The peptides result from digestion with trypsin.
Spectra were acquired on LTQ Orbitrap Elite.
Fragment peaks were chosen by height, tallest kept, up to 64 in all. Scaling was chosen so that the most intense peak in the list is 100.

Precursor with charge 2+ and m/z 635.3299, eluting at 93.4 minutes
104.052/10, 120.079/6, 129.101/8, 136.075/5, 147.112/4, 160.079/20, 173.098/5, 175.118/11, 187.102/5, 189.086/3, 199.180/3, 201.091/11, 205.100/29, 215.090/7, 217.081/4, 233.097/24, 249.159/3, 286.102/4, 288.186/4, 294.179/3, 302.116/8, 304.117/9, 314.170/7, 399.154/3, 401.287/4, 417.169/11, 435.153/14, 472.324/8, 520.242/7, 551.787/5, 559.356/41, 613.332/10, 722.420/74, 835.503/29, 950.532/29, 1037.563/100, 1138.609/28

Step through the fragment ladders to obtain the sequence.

The precursor appears at m/z 635.3299 with charge 2+; its neutral mass is 1268.645 Da.

Here is the y series, read from the C-terminus and starting from water plus a proton (19.018):
y1 175.118: +156.100 = R
y3 401.287: +226.169 = maybe L/I + L/I
y4 472.324: +71.037 = A
y5 559.356: +87.032 = S
y6 722.420: +163.064 = Y
y7 835.503: +113.083 = L/I
y8 950.532: +115.029 = D
y9 1037.563: +87.031 = S
y10 1138.609: +101.046 = T
Subtracting the last y ion from MH+: 131.04 = M

b series from the N-terminal end, starting value H+ (1.007):
b2 233.097: +232.090 = maybe M + T; order not shown
b4 435.153: +202.056 = maybe D + S; order not shown

The steps fix MTSDLYSA[gap 226.169]R, where a mass stands for residues that they leave open. L is written for L/I.

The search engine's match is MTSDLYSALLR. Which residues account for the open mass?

LL accounts for the 226.169 gap (calc. 226.168).
Whole peptide: calculated 1268.643 Da, measured 1268.645.

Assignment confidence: 0.99
Peak annotations: y1 175.12, y3 401.29, y4 472.32, y5 559.36, y6 722.42, y7 835.50, y8 950.53, y9 1037.56, y10 1138.61, b2 233.10, b4 435.15, b3-H2O 302.12, a2 205.10, int. TS 189.09, imm(M) 104.05, imm(Y) 136.08